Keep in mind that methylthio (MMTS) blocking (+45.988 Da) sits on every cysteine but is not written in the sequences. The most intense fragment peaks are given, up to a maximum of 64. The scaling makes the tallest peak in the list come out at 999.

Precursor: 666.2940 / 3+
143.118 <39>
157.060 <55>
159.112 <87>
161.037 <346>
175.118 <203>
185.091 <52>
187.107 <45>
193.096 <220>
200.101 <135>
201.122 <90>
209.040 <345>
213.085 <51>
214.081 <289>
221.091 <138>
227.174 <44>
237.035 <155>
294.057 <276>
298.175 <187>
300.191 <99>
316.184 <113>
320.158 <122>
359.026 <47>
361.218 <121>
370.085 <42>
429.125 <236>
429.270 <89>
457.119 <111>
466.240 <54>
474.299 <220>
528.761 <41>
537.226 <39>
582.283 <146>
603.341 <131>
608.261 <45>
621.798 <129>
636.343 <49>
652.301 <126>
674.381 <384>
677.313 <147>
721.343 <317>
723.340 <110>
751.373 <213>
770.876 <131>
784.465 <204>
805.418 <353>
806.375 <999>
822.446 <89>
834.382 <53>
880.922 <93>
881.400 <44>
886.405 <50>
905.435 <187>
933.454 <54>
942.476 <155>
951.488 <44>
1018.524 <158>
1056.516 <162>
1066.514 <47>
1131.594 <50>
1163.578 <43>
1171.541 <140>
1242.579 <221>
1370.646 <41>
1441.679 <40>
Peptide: SCGYVAQADNHMAELSVR
Confidence: 99%
Molecular formula: C81H129N25O28S3 | Calculated mass: 1995.8601 Da | Precursor mass error: +0.0 ppm | Intensity explained: 55% | Bond coverage: 15 of 17 | Protein's organism: Saccharomyces cerevisiae
Fragment annotation:
- SV-CO internal, 159.112
- y1+, 175.118
- SV internal, 187.107
- GY-CO internal, 193.096
- AQ internal, 200.101
- LS internal, 201.122
- a2+, 209.040
- GY internal, 221.091
- b2+, 237.035
- b3+, 294.057
- LSV internal, 300.191
- GYV internal, 320.158
- y3+, 361.218
- CGY internal, 370.085
- a4+, 429.125
- b4+, 457.119
- y4+, 474.299
- y9++, 528.761
- y5+, 603.341
- y11++, 621.798
- y6+, 674.381
- y12-NH3++, 677.313
- y13++, 721.343
- y14++, 770.876
- y7+, 805.418
- y16++, 880.922
- y8+, 942.476
- y9+, 1056.516
- y10+, 1171.541
- y11+, 1242.579
- y12+, 1370.646
- y13+, 1441.679

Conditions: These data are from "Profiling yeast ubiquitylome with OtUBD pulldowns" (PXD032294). Biological source: Saccharomyces cerevisiae. Experimental condition: material: whole cell lysate, affinity pulldown eluate; medium: YPD; time: mid-exponential phase. Digest: trypsin. The instrument in this experiment was Q Exactive.